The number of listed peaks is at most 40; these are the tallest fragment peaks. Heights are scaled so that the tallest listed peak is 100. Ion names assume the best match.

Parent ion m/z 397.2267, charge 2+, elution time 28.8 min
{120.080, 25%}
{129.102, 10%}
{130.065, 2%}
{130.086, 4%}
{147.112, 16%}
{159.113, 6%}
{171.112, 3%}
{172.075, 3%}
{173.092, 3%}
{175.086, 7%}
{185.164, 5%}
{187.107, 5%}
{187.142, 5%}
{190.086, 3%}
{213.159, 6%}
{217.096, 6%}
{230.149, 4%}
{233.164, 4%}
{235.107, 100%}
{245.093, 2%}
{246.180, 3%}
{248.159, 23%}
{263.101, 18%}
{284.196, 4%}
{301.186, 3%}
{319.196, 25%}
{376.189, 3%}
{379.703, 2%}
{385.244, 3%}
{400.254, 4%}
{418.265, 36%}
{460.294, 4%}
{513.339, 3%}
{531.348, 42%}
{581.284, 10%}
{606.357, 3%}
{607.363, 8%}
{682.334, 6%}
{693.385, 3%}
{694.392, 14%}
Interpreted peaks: 147.112 -> y1 +K; 248.159 -> y2 +T; 319.196 -> y3 +A; 418.265 -> y4 +V; 531.348 -> y5 +I; 263.101 -> b2 +DF; 376.189 -> b3 +I; 129.102 -> y1-18; 130.086 -> y1-17; 230.149 -> y2-18; 301.186 -> y3-18; 400.254 -> y4-18; 513.339 -> y5-18; 245.093 -> b2-18; 235.107 -> a2; 171.112 -> internal-VA; 173.092 -> internal-AT; 185.164 -> internal-IV-28; 213.159 -> internal-IV; 284.196 -> internal-IVA; 385.244 -> internal-IVAT; 120.080 -> immonium F
ID: DFIVATK 99%
Elemental formula: C37H60N8O11 | Theoretical neutral mass: 792.4382 Da | Precursor error: +0.9 ppm | Backbone bonds with an ion: 5 of 6 | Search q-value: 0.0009 | Taxon: Caenorhabditis elegans | Stretches of unproven order: D1-F2

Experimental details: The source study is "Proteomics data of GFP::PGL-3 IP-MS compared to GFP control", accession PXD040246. Material from Caenorhabditis elegans was analysed. The sample: material: embryos; treatment: heat stress (26 °C); extract: GFP-Trap immunoprecipitation. Proteolysis was carried out with trypsin. Precursors were fragmented using HCD; instrument: Orbitrap Exploris 480.